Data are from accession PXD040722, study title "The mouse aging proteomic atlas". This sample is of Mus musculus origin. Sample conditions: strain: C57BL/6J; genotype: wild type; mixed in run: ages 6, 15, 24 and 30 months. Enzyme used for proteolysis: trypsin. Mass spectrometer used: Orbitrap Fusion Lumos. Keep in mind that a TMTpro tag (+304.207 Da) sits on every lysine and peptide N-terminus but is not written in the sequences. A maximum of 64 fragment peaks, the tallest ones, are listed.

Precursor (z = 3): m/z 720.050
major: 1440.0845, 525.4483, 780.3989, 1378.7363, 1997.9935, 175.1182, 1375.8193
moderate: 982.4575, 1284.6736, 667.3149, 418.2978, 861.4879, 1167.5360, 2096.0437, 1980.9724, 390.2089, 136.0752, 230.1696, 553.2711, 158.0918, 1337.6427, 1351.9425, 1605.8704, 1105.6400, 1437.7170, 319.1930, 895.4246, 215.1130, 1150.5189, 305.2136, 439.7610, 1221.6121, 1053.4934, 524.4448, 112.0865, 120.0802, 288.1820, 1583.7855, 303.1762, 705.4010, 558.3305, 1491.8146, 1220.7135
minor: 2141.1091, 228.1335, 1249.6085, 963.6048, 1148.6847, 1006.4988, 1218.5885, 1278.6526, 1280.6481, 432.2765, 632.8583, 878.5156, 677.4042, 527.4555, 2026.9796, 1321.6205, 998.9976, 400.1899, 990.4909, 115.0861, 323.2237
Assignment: NRFVGINASDINYSAGR
Conf.: confident, 99%
PTMs: only the fixed ones
Chemical formula: C87[13C]7H149N27[15N]2O29
Backbone bonds with an ion: 13 of 16
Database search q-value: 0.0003
Protein: Prostaglandin reductase-3 (Ptgr3, Q8BGC4)
Protein positions: 69-85
Species: Mus musculus
Observed mass: 2157.128 Da
Residues the ladder does not order: N1-R2, F3-V4, A15-G16
Identified fragments: y7+ (780.3989); b10+ (1378.7363); y1+ (175.1182); y9+ (982.4575); y6+ (667.3149); b5-NH3+ (861.4879); y11+ (1167.5360); y4+ (390.2089); immonium Y (136.0752); y5+ (553.2711); y1-NH3+ (158.0918); y13+ (1337.6427); b12+ (1605.8704); b7+ (1105.6400); y8+ (895.4246); y2-NH3+ (215.1130); y11-NH3+ (1150.5189); intact tag (305.2136); b5++ (439.7610); y10+ (1053.4934); immonium R-NH3 (112.0865); immonium F (120.0802); b2++ (288.1820); y15+ (1583.7855); y3+ (303.1762); b3-NH3+ (705.4010); b2-NH3+ (558.3305); b11+ (1491.8146); int(IN) (228.1335); b5+ (878.5156)